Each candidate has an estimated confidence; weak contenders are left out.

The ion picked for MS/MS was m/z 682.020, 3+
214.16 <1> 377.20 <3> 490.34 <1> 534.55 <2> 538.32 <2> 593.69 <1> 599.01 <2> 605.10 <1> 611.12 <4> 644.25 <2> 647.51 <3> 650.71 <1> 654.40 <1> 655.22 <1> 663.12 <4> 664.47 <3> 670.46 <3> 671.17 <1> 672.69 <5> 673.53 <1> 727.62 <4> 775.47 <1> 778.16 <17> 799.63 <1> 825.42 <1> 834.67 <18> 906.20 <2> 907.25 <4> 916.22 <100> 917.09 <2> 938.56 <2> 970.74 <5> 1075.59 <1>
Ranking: {"NVYLTEQERQEAVHLSK": "very strong"}
PTMs: none
Elemental formula: C88H142N26O30
Cleavages seen: 5 of 16
Protein's organism: Staphylococcus aureus
Observed mass: 2043.038 Da
Order taken from the database: N1-V2, Q7-K17
Peak labels:
214.16 <1>(none) 377.20 <3>(b3) 490.34 <1>(none) 534.55 <2>(none) 538.32 <2>(none) 593.69 <1>(none) 599.01 <2>(none) 605.10 <1>(none) 611.12 <4>(y15+++) 644.25 <2>(none) 647.51 <3>(none) 650.71 <1>(none) 654.40 <1>(none) 655.22 <1>(none) 663.12 <4>(y11++) 664.47 <3>(none) 670.46 <3>(none) 671.17 <1>(none) 672.69 <5>(none) 673.53 <1>(none) 727.62 <4>(y12++) 775.47 <1>(none) 778.16 <17>(y13++) 799.63 <1>(none) 825.42 <1>(none) 834.67 <18>(y14++) 906.20 <2>(none) 907.25 <4>(y15-H2O++) 916.22 <100>(y15++) 917.09 <2>(none) 938.56 <2>(none) 970.74 <5>(none) 1075.59 <1>(none)

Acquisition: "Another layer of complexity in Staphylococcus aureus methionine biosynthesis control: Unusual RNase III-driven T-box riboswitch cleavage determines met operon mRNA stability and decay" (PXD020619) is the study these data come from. Derived from Staphylococcus aureus subsp. aureus str. Newman. Recorded for this sample: strain: Newman; material: cells; medium: chemically defined medium without methionine; treatment: methionine addition after methionine deprivation; dose: 10 mM methionine; time: 240 min after methionine addition; method: Orbitrap Elite, label-free. Protein cleavage by trypsin. For these spectra the fragmentation method was CID. Fragment masses are of low resolution, good to about 0.5 m/z.